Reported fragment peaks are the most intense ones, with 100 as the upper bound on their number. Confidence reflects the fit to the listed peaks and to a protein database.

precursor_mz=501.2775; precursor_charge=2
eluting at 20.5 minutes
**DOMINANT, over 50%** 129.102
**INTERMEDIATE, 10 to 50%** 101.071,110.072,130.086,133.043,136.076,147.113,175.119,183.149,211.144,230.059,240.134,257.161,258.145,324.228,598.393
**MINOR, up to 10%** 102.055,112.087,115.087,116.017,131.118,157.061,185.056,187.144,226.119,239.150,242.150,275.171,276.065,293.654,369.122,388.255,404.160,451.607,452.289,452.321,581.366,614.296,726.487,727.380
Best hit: C(+57.02)DKPLLQK (very high)
Cleavages seen: 5 of 7
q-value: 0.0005
Organism: Equus caballus
Specificity: one end was not made by the enzyme
Residues whose order the peaks leave open: C1-D2, P4-L5
Explained peaks: 101.071 Q immonium; 129.102 y1-H2O; 130.086 y1-NH3; 133.043 a1; 147.113 y1; 257.161 y2-H2O; 258.145 y2-NH3; 275.171 y2; 276.065 b2; 324.228 int(PLL); 388.255 y3; 404.160 b3; 452.289 int(PLLQ); 452.321 int(KPLL); 581.366 y5-NH3; 598.393 y5; 614.296 b5; 726.487 y6; 727.380 b6

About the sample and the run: Sample organism: Equus caballus. The sample: material: synovial fluid; extract: native (no depletion). Proteolysis: trypsin. Instrument: Q Exactive.